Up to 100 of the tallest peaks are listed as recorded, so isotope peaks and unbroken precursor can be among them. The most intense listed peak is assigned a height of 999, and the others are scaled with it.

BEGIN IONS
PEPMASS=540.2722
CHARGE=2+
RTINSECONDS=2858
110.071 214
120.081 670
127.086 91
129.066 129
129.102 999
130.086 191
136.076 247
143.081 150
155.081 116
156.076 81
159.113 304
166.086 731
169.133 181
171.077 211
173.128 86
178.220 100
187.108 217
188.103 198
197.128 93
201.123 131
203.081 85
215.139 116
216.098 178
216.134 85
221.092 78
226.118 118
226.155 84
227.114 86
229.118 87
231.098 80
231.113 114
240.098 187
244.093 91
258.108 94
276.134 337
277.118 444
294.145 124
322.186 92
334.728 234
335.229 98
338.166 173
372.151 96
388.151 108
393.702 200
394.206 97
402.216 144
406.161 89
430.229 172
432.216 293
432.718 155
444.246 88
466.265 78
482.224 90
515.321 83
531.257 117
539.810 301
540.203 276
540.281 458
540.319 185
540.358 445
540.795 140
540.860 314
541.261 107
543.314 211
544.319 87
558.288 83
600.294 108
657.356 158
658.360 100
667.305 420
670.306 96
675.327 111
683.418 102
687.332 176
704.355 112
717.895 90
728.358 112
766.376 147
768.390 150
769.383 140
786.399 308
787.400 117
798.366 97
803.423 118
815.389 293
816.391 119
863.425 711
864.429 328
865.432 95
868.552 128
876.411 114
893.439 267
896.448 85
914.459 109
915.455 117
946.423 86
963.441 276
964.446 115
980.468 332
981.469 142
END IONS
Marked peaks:
166.086,y1+
294.145,y2+
893.439,y7+
980.468,y8+
187.108,b2+
430.229,b4+
543.314,b5+
657.356,b6+
786.399,b7+
393.702,b7++
914.459,b8+
276.134,y2-H2O+
277.118,y2-NH3+
406.161,y3-NH3+
876.411,y7-NH3+
963.441,y8-NH3+
482.224,y8-NH3++
768.390,b7-H2O+
896.448,b8-H2O+
159.113,a2+
515.321,a5+
372.151,int(NEQ)
444.246,int(SKDL)
120.081,imm F
394.206,b7++ 13C
544.319,b5+ 13C
658.360,b6+ 13C
787.400,b7+ 13C
915.455,b8+ 13C
964.446,y8-NH3+ 13C
981.469,y8+ 13C
Sequences that fit:
- VSKDLNEQF: 0.99
PTMs: none | Molecular formula: C47H74N12O17 | Mass error: +0.3 ppm | Share of listed intensity explained: 35% | Bond coverage: 7 of 8 | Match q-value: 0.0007 | Measured neutral mass: 1078.530 Da | Stretches of unproven order: K3-D4

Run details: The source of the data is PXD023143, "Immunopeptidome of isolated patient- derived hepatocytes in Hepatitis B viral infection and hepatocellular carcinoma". Sample source (organism): Homo sapiens. Conditions of this sample: extract: HLA-I bound peptides (immunoprecipitation). These peptides were analyzed without prior protease digestion. The measurements used Orbitrap Fusion Lumos as the mass spectrometer and HCD for fragmentation.